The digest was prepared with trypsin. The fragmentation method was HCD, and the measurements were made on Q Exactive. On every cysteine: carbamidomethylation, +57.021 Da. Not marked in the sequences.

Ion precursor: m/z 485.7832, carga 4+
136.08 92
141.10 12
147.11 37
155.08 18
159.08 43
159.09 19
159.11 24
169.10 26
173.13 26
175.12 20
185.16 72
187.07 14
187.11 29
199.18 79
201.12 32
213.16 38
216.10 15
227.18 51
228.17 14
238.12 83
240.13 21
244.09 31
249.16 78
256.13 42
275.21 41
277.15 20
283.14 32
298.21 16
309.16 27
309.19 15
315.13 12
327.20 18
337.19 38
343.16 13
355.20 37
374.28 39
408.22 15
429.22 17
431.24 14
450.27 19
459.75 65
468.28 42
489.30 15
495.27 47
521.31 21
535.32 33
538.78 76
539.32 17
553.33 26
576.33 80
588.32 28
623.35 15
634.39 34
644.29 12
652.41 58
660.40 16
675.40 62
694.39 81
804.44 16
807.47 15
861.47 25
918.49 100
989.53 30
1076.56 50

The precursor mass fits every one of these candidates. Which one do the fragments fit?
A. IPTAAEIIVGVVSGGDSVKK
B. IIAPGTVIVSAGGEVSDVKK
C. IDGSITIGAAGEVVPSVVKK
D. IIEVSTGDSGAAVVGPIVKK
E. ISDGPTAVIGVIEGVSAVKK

It's B: IIAPGTVIVSAGGEVSDVKK. Totals of matched b and y ions: 4 for A, 21 for B, 4 for C, 4 for D and 4 for E.

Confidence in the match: 0.99
Explained peaks:
ion	m/z
internal-AP-CO	141.10
y1	147.11
internal-PG	155.08
internal-GT	159.08
internal-VS-CO	159.11
internal-AP	169.10
internal-TV-CO	173.13
internal-VI-CO	185.16
internal-GE	187.07
internal-VS	187.11
a2	199.18
internal-TV	201.12
internal-VI	213.16
internal-SAG	216.10
b2	227.18
internal-VK	228.17
internal-PGT-H2O	238.12
internal-GGE	244.09
internal-PGT	256.13
y2	275.21
b3	298.21
internal-AGGE	315.13
internal-GGEV	343.16
internal-PGTV	355.20
y3	374.28
y8^2	431.24
y9^2	459.75
internal-PGTVI	468.28
y4	489.30
y10^2	495.27
b6-H2O	535.32
y11^2	538.78
b6	553.33
y5	576.33
y12^2	588.32
b7-H2O	634.39
b7	652.41
y6	675.40
y14^2	694.39
y7	804.44
y8	861.47
y9	918.49
y10	989.53
y11	1076.56